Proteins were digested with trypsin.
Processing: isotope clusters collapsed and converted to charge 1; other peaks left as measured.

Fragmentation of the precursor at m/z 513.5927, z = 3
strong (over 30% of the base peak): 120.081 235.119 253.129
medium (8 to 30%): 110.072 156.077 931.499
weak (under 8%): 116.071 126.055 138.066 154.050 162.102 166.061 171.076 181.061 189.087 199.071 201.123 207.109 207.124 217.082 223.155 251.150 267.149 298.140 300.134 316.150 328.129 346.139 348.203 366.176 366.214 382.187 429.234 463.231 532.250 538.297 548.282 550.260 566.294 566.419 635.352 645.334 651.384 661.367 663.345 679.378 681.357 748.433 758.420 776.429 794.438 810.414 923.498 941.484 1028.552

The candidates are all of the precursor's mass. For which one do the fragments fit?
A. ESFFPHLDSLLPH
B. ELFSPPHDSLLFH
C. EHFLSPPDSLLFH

A: ESFFPHLDSLLPH.

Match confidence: 0.99
Peak assignments: {"H immonium": 110.072, "F immonium": 120.081, "y1-H2O": 138.066, "y1": 156.077, "a2": 189.087, "b2-H2O": 199.071, "int SL": 201.123, "b2": 217.082, "int HL-CO": 223.155, "y2-H2O": 235.119, "int HL": 251.150, "y2": 253.129, "int LDS-H2O": 298.140, "int LDS": 316.150, "b3-H2O": 346.139, "y3-H2O": 348.203, "int HLD": 366.176, "y3": 366.214, "int FPH": 382.187, "int LDSL": 429.234, "int PHLD": 463.231, "int PHLDS": 550.260, "y6-H2O": 663.345, "y6": 681.357, "y7-H2O": 776.429, "y7": 794.438, "y8": 931.499, "y9": 1028.552}